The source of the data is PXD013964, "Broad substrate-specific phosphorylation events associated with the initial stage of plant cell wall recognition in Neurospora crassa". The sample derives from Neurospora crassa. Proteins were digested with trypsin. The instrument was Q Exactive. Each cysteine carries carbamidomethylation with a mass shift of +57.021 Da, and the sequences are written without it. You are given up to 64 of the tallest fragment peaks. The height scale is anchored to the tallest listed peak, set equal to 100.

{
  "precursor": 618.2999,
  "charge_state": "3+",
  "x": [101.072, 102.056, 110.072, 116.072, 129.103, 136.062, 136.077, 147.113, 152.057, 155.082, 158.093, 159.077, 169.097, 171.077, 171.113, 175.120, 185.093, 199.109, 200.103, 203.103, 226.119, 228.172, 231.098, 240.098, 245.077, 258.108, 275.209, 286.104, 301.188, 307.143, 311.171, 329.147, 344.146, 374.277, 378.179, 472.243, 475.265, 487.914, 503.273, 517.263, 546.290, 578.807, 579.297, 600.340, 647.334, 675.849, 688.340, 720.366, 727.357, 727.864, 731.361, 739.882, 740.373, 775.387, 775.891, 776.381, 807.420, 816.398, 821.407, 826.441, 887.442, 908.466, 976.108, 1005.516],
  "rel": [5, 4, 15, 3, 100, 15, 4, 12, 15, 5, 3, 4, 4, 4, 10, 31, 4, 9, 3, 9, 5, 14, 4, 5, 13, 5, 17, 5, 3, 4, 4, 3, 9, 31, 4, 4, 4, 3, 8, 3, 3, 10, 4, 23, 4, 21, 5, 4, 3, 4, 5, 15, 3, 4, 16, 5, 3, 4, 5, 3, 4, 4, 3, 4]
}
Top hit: ESSAQGHSSRPISPAADR [0.90]
Modified residues: none
Mass error: -2.4 ppm
Bonds covered: 7 of 17
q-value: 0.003
Organism: Neurospora crassa
Observed mass: 1851.878 Da
Residues the ladder does not order: E1-S3, S8-R10, P11-D17
Peak identities:
- 175.120: y1
- 826.441: y8
- 578.807: y11(2+)
- 647.334: y12(2+)
- 675.849: y13(2+)
- 739.882: y14(2+)
- 775.387: y15(2+)
- 517.263: y15(3+)
- 158.093: y1-17
- 731.361: y14-17(2+)
- 286.104: b3-18
- 102.056: a1
- 258.108: int AAD
- 101.072: immonium Q
- 110.072: immonium H